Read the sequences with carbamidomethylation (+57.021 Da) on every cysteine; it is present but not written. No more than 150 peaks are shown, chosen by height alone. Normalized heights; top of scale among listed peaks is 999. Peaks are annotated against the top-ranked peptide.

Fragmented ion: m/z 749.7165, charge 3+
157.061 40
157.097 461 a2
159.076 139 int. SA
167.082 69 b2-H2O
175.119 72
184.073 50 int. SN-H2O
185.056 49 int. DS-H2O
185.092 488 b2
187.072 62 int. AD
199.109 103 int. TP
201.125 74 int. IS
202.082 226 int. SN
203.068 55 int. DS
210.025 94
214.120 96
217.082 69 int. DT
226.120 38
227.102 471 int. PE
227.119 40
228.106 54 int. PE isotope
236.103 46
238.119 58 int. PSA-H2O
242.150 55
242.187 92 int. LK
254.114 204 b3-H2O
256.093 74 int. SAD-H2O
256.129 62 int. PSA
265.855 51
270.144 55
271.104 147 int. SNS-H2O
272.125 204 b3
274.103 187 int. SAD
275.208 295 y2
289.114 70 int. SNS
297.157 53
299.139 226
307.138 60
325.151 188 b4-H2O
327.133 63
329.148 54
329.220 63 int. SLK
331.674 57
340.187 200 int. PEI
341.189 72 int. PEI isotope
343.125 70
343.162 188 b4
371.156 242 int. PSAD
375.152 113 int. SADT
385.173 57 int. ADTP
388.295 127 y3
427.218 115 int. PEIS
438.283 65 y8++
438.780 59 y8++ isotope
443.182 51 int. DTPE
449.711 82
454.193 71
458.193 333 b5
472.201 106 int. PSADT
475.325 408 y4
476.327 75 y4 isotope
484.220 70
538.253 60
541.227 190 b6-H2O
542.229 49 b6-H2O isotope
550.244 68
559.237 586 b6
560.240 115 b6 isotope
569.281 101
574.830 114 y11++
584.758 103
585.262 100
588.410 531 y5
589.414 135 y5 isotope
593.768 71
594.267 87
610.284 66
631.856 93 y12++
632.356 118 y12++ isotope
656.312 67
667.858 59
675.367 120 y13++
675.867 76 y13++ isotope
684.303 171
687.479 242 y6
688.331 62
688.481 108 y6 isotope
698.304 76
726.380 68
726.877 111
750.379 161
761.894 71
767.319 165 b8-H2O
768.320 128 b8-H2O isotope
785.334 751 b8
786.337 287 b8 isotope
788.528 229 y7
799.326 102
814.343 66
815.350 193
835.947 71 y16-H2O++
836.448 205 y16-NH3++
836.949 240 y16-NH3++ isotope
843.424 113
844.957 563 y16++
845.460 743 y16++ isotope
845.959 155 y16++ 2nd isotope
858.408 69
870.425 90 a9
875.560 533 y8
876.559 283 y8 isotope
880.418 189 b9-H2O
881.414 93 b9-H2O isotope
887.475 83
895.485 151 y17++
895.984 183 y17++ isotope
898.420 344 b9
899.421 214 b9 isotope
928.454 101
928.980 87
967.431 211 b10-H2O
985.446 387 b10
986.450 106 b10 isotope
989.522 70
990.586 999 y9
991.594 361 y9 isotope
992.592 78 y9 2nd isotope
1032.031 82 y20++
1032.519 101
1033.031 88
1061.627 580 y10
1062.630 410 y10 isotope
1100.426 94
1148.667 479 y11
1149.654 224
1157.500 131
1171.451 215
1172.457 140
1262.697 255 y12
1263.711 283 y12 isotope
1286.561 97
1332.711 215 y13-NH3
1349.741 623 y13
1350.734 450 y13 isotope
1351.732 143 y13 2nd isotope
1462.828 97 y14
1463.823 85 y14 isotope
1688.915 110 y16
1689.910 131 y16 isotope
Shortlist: {"SPSADTPEISNSADSTVLSLKK": "85%", "PSSADTPEISNSADSTVLSLKK": "10%"}
Modified residues: none; Theoretical neutral mass: 2246.1278 Da; Precursor error: -0.1 ppm; Explained intensity: 81%; Protein match: Deoxyhypusine hydroxylase (LIA1, Q4HZ35); Protein's organism: Gibberella zeae; Observed mass: 2246.128 Da

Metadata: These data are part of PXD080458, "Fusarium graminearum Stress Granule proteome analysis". Derived from Fusarium graminearum. Sample conditions: extract: stress granule-enriched fraction. The digestion used trypsin. Source instrument: Q Exactive.